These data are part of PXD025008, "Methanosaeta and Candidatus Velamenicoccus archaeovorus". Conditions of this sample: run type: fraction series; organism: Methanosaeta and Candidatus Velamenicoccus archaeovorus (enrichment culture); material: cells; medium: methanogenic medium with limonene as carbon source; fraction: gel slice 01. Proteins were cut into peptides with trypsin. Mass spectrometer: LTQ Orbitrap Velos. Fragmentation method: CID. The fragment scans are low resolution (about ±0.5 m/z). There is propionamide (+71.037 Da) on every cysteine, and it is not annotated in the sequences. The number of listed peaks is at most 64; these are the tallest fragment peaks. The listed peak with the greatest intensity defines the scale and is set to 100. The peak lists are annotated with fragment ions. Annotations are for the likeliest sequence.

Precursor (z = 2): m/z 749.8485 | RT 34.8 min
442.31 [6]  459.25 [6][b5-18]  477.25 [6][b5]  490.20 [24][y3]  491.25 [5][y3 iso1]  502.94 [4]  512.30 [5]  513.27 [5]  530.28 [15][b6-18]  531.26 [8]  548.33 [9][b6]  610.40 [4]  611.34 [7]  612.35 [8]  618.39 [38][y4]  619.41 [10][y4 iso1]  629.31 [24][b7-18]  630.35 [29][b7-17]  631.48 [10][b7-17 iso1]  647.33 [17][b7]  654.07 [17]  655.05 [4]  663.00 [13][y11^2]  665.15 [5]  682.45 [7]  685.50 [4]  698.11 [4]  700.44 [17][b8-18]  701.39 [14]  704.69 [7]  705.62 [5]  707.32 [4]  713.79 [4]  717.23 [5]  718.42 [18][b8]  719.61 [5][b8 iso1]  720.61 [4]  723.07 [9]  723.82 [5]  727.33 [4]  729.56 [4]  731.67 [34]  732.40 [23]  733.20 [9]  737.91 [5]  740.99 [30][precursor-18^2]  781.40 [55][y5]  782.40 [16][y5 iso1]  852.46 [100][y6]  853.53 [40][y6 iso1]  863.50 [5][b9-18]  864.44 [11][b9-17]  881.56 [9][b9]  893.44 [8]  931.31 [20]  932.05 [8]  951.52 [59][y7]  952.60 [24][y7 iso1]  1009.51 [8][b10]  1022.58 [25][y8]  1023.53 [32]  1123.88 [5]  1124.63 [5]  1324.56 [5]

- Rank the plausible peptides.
  SSSNTAVAYQWER
Probability: 99%
Alternative assignments: none

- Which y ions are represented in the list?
  y3, y4, y5, y6, y7, y8 and y11.

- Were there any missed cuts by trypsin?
  No, none.